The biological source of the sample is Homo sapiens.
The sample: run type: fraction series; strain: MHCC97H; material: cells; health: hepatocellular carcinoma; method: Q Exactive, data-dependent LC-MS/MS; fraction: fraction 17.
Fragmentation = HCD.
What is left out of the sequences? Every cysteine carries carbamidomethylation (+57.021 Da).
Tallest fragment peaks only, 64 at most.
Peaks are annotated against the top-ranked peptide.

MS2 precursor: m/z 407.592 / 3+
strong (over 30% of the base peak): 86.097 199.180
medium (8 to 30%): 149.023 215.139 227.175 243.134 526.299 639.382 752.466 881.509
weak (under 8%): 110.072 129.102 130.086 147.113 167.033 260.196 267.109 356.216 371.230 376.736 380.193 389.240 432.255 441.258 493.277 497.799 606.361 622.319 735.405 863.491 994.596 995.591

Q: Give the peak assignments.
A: y1 +K at 147.113; y2 +I at 260.196; y3 +E at 389.240; y4 +H at 526.299; y5 +L at 639.382; y6 +I at 752.466; y6(2+) at 376.736; y7 +E at 881.509; y7(2+) at 441.258; y8 +L at 994.596; y8(2+) at 497.799; b2 +LL at 227.175; y1-18 at 129.102; y1-17 at 130.086; y3-18 at 371.230; y7-18 at 863.491; y7-18(2+) at 432.255; a2 at 199.180; internal LE-28 at 215.139; internal LE at 243.134; internal HE at 267.109; internal LLE at 356.216; internal LHE at 380.193; internal EILH at 493.277; imm. L/I at 86.097; imm. H at 110.072; y8 iso1 at 995.591

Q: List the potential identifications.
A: LLLEILHEIK (prob. 99%)